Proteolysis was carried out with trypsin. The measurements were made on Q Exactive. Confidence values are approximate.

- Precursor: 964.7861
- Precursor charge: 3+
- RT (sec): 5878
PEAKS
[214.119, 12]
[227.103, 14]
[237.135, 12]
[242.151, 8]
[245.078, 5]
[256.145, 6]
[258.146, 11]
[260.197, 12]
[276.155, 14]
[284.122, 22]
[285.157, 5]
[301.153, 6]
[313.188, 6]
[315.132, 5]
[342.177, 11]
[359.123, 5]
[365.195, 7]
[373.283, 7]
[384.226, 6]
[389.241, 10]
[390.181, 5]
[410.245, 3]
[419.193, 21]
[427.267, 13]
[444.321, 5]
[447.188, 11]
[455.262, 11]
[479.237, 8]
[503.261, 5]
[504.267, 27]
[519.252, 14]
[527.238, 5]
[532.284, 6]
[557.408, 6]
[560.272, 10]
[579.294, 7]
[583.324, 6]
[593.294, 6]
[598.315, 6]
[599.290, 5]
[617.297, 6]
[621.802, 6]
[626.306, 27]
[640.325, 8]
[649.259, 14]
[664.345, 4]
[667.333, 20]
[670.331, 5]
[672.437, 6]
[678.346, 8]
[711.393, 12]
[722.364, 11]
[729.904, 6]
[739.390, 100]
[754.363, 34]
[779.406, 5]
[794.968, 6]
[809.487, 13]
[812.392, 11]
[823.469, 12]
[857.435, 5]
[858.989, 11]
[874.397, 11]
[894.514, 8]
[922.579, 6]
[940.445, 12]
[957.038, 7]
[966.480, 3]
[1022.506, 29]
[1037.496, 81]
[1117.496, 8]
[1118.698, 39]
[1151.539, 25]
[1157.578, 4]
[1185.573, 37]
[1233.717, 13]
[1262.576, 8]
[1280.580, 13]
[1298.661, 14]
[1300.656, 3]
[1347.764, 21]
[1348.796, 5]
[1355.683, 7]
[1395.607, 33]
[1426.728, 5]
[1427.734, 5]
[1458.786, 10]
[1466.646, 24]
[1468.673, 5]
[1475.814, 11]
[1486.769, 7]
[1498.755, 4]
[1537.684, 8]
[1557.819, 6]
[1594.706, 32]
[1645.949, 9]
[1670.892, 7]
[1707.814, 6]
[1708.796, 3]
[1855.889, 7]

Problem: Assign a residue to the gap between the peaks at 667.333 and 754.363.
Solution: Spacing 87.030 -> serine (S), residue mass 87.032.

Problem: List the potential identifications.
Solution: VHQNFLPEGYLGAADENPWSYDIEK [99%]

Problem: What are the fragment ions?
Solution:
ion	m/z
y2	276.155
y3	389.241
y4	504.267
y5	667.333
y6	754.363
y7	940.445
y8	1037.496
y8++	519.252
y9	1151.539
y10	1280.580
y11	1395.607
y12	1466.646
y13	1537.684
y14	1594.706
b2	237.135
b3	365.195
b4	479.237
b5	626.306
b6	739.390
b9	1022.506
b10	1185.573
b10++	593.294
b11	1298.661
b12	1355.683
b12++	678.346
y2-H2O	258.146
y10-H2O	1262.576
b6-NH3	722.364
a5	598.315
a6	711.393
a10	1157.578
int PE	227.103
int LGA	242.151
int DE	245.078
int LGAA	313.188
int GAAD	315.132
int DEN	359.123
int QNF	390.181
int PEGY	447.188
int QNFL	503.261
int HQNF	527.238
int PEGYL	560.272
int PEGYLG	617.297
int PWSYD	649.259
Further peaks fit a co-eluting peptide: AAAAGLQNDPVLHDLALLK [z=2] - b3 214.119, y2 260.197, b4 285.157, b5 342.177, y3 373.283, y4 444.321, b6 455.262, b7 583.324, y7 809.487, b9 812.392, y8 922.579, y10 1118.698, y11 1233.717, y12 1347.764, b15 1486.769, b17 1670.892